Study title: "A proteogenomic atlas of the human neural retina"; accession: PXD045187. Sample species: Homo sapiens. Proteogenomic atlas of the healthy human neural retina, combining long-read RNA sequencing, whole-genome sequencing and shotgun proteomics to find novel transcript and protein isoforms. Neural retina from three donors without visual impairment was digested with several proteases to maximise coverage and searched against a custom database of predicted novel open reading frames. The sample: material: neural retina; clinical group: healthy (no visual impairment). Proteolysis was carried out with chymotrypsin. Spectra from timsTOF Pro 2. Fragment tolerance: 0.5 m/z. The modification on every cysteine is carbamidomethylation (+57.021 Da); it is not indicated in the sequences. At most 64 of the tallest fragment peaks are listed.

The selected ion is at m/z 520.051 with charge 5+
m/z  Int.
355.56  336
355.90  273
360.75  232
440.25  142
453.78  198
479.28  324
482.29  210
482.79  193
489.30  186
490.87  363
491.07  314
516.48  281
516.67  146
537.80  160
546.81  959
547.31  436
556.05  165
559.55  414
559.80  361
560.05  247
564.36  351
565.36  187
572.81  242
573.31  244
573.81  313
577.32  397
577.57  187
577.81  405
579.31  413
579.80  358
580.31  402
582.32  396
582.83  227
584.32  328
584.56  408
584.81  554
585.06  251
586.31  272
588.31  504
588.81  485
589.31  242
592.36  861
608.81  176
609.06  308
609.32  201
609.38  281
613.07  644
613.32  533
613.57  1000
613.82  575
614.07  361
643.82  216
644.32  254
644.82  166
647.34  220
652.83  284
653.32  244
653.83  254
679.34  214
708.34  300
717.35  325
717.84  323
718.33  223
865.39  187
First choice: ARHNLKDAGEAEEGKRDKNDVDE
Posterior probability: 0.90
Mods: none | Elemental formula: C104H170N36O42 | Bonds covered: 7 of 22 | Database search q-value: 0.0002 | Source protein: S-arrestin (SAG, P10523) | Taxon: Homo sapiens | Order taken from the database: A1-N4, K6-A8, E13-E23
What each peak is:
ion	m/z
b8^2	453.78
b4	479.28
b9^2	482.29
parent-H2O^5	516.67
b10^2	546.81
y5-H2O or b11-H2O^2	573.31
b11^2	582.32
b5	592.36
y11^2	652.83
y12^2	717.35